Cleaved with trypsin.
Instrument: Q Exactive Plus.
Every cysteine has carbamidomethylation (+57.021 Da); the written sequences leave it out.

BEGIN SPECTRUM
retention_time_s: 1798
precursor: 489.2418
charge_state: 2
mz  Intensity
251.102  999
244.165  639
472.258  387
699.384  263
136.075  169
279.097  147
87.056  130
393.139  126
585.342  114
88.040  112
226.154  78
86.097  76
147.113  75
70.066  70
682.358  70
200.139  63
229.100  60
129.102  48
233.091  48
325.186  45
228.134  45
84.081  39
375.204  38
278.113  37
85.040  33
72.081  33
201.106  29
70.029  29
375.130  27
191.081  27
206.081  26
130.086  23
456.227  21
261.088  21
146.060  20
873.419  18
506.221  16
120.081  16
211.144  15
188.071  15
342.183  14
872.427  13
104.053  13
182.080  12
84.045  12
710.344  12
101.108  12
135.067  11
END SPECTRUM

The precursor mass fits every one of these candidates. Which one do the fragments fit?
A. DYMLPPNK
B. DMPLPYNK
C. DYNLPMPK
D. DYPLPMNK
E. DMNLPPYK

Option C. b and y ions matched to peaks: 4 for A, 1 for B, 9 for C, 3 for D and 1 for E.

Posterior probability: 99%
Fragment assignments:
ion	m/z
imm P	70.07
imm K-NH3	84.08
imm L/I	86.10
imm N	87.06
a1	88.04
imm K	101.11
imm M	104.05
y1-H2O	129.10
y1-NH3	130.09
imm Y	136.08
y1	147.11
int NL-CO	200.14
int PM-CO	201.11
int LP	211.14
y2-H2O	226.15
int NL	228.13
int PM	229.10
y2	244.17
a2	251.10
b2-H2O	261.09
int YN	278.11
b2	279.10
int NLP	325.19
int LPM	342.18
b3-H2O	375.13
y3	375.20
b3	393.14
int NLPM	456.23
y4	472.26
b4	506.22
y5	585.34
y6-NH3	682.36
y6	699.38